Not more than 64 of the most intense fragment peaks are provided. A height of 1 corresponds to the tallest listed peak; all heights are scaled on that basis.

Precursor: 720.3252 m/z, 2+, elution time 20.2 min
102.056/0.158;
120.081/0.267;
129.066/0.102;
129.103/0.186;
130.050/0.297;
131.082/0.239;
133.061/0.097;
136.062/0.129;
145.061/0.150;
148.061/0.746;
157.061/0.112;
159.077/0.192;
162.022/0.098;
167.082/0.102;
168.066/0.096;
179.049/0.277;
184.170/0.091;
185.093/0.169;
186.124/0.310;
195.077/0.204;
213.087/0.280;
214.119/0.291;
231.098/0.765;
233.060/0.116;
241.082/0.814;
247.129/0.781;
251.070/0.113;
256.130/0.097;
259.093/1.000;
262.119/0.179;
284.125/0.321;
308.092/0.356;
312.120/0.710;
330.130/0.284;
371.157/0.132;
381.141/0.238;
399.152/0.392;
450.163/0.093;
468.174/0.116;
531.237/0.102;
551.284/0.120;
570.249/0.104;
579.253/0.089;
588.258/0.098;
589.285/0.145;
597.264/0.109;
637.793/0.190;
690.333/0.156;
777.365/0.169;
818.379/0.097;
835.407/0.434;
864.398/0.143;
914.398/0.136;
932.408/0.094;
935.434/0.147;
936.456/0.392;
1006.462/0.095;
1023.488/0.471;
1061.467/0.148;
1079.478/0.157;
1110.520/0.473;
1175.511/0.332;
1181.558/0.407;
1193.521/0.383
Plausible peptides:
1. EEASSTGRNFNVE	99%
PTMs: none
Error: +2.4 ppm
Share of listed intensity explained: 70%
Observed mass: 1438.636 Da
Labelled peaks:
ion	m/z
y1	148.061
y2	247.129
y7	835.407
y8	936.456
y9	1023.488
y10	1110.520
y11	1181.558
b2	259.093
b3	330.130
b9	932.408
b10	1079.478
b11	1193.521
b11 2+	597.264
y1-H2O	130.050
y9-NH3	1006.462
b2-H2O	241.082
b3-H2O	312.120
b4-H2O	399.152
b9-H2O	914.398
b10-H2O	1061.467
b10-H2O 2+	531.237
b11-H2O	1175.511
b11-H2O 2+	588.258
b12-H2O 2+	637.793
a1	102.056
a2	231.098
internal AS-CO	131.082
internal AS	159.077
internal NV-CO	186.124
internal NV	214.119
internal NF	262.119
Imm-F	120.081

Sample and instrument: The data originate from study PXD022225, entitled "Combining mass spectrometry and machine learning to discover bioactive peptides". The analysed material came from Mus musculus. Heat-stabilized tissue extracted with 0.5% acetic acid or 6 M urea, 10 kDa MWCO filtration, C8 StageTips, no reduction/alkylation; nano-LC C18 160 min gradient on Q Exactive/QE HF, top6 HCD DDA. Sample conditions: material: liver; strain: C57BL/KS; genotype: Lepr db/+; health: lean control; time: age 15 weeks. Digestion: none; peptides measured without protease treatment. The spectra were recorded with HCD fragmentation.